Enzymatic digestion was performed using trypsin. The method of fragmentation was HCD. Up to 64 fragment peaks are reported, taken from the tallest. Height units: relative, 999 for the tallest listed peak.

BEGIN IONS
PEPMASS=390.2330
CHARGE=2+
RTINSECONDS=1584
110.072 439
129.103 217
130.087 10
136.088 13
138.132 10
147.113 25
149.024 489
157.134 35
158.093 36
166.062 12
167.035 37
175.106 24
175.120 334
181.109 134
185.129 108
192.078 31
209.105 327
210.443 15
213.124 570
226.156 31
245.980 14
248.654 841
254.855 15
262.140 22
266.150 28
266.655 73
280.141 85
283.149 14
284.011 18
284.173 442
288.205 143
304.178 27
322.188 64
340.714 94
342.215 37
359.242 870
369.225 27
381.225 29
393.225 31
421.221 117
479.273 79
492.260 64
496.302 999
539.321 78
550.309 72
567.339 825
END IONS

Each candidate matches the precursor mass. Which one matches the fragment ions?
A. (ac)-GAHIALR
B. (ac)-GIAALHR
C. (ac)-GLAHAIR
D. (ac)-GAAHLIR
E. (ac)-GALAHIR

The answer is C.

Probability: 0.98
Annotated peaks: 110.072 is imm(H), 158.093 is y1-NH3, 175.120 is y1, 181.109 is int AH-CO, 185.129 is a2, 209.105 is int AH, 213.124 is b2, 248.654 is y4 2+, 266.150 is b3-H2O, 280.141 is int AHA, 284.173 is y5 2+, 288.205 is y2, 322.188 is int LAH, 340.714 is y6 2+, 342.215 is y3-NH3, 359.242 is y3, 381.225 is prec-H2O 2+, 393.225 is a4, 421.221 is b4, 479.273 is y4-NH3, 492.260 is b5, 496.302 is y4, 550.309 is y5-NH3, 567.339 is y5